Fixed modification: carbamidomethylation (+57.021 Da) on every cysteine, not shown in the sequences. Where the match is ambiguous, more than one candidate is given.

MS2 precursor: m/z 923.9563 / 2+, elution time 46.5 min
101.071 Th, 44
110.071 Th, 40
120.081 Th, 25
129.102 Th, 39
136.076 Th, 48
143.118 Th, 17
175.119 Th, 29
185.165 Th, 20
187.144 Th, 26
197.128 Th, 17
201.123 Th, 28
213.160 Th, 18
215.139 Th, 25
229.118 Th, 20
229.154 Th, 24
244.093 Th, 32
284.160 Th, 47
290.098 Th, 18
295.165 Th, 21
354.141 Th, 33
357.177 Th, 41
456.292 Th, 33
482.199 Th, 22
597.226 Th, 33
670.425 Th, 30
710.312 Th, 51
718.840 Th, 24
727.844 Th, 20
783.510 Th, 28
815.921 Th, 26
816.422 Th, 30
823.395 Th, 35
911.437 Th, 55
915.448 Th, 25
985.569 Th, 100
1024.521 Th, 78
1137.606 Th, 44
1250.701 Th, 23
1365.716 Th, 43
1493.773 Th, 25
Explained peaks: 175.119 = y1; 911.437 = y8; 1024.521 = y9; 1137.606 = y10; 1365.716 = y12; 1493.773 = y13; 815.921 = y14++; 354.141 = b3; 482.199 = b4; 597.226 = b5; 710.312 = b6; 823.395 = b7; 915.448 = precursor-NH3++; 201.123 = internal-DL-CO; 229.118 = internal-DL; 244.093 = internal-QD; 357.177 = internal-QDL; 101.071 = immonium Q; 110.071 = immonium H; 120.081 = immonium F; 816.422 = y14++ 13C
Putative peptide: TDHQDLIIFENAAFGR
ID confidence: 0.99
Mods: none | Chemical formula: C82H123N23O26 | Calculated monoisotopic mass: 1845.9010 Da | Mass error: -1.6 ppm | Bonds covered: 8 of 15 | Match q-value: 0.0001 | Residues whose order the peaks leave open: T1-D2, F9-G15

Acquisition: Digestion: trypsin. Tandem mass spectra were obtained on Orbitrap Exploris 480 by means of HCD fragmentation.